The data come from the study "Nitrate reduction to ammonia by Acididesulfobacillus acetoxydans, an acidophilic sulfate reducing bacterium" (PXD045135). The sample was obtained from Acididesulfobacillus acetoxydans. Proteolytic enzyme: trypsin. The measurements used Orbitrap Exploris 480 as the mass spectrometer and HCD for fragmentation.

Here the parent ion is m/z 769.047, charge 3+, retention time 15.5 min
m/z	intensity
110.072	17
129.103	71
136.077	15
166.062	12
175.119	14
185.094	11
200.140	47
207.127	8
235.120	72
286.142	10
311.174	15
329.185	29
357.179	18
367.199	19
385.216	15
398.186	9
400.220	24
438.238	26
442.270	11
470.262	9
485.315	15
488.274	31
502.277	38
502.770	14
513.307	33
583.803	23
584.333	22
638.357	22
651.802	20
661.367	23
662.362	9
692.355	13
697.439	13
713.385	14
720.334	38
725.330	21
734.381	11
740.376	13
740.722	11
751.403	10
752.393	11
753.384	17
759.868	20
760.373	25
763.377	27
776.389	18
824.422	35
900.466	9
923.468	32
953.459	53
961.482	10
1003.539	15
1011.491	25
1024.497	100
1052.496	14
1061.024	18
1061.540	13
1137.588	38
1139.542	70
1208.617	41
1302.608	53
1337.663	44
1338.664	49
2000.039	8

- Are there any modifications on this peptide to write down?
  No modification to report.

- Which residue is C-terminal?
  Arginine, symbol R.

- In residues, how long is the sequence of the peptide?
  Residues: 19.

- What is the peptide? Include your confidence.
  SPVTLRDPHYSEFDTQKER
Match probability: 0.99

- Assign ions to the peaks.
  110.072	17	imm. H
129.103	71	unassigned
136.077	15	imm. Y
166.062	12	unassigned
175.119	14	y1
185.094	11	b2
200.140	47	unassigned
207.127	8	unassigned
235.120	72	unassigned
286.142	10	unassigned
311.174	15	unassigned
329.185	29	unassigned
357.179	18	unassigned
367.199	19	b4-H2O
385.216	15	b4
398.186	9	internal PHY
400.220	24	unassigned
438.238	26	unassigned
442.270	11	unassigned
470.262	9	unassigned
485.315	15	unassigned
488.274	31	unassigned
502.277	38	b9 2+
502.770	14	unassigned
513.307	33	unassigned
583.803	23	b10 2+
584.333	22	unassigned
638.357	22	unassigned
651.802	20	y10 2+
661.367	23	y5
662.362	9	unassigned
692.355	13	unassigned
697.439	13	unassigned
713.385	14	unassigned
720.334	38	y11 2+
725.330	21	unassigned
734.381	11	unassigned
740.376	13	unassigned
740.722	11	unassigned
751.403	10	b7-H2O
752.393	11	b7-NH3
753.384	17	unassigned
759.868	20	y12-H2O 2+
760.373	25	y12-H2O 2+ M+1
763.377	27	parent-NH3 3+
776.389	18	y6
824.422	35	unassigned
900.466	9	unassigned
923.468	32	y7
953.459	53	unassigned
961.482	10	unassigned
1003.539	15	b9
1011.491	25	y16 2+
1024.497	100	unassigned
1052.496	14	y8
1061.024	18	y17 2+
1061.540	13	unassigned
1137.588	38	unassigned
1139.542	70	y9
1208.617	41	unassigned
1302.608	53	y10
1337.663	44	unassigned
1338.664	49	unassigned
2000.039	8	unassigned
Likely interfering peptide: AKEALAEADTVAGYK, charge 2, m/z 768.90; its peaks: b2 200.140, b3 329.185, b4 400.220, y4 438.238, b5 513.307, y6 638.357, b7 713.385, y7 753.384, y8 824.422, y9 953.459, y10 1024.497, y11 1137.588, y12 1208.617, y13 1337.663